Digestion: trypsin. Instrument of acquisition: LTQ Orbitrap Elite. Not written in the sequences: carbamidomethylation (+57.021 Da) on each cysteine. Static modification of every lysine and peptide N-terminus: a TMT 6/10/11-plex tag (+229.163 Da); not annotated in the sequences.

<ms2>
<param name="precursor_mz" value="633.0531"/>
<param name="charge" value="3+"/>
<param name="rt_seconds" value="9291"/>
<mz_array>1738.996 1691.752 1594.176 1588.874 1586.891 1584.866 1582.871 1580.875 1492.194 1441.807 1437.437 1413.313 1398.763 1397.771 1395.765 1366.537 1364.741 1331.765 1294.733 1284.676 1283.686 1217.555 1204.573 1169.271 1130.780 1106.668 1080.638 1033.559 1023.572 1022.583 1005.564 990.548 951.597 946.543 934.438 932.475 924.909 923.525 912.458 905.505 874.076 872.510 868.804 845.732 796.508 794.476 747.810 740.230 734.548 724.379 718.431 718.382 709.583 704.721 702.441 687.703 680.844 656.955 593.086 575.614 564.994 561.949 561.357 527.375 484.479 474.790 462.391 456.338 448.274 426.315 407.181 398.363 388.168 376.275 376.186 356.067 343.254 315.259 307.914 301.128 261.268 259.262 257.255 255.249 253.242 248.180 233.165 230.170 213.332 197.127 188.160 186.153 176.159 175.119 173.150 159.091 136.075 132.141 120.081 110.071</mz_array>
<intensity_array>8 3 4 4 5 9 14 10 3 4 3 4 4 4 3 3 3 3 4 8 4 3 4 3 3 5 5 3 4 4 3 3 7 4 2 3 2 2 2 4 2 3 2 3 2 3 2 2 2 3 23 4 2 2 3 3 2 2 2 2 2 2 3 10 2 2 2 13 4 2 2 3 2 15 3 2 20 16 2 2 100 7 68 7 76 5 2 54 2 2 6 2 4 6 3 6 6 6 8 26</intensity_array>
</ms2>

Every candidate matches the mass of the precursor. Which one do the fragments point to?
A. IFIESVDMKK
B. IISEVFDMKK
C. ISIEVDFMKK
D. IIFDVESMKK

Option D. Matched b and y ion counts: 4 for A, 5 for B, 3 for C and 10 for D.

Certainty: 99%
Peak annotations:
| m/z | ion |
|---|---|
| 376.275 | y1 |
| 951.597 | y4 |
| 1080.638 | y5 |
| 1294.733 | y7 |
| 1441.807 | y8 |
| 343.254 | b1 |
| 456.338 | b2 |
| 718.431 | b4 |
| 946.543 | b6 |
| 1033.559 | b7 |
| 315.259 | a1 |
| 120.081 | F immonium |
| 230.170 | intact tag |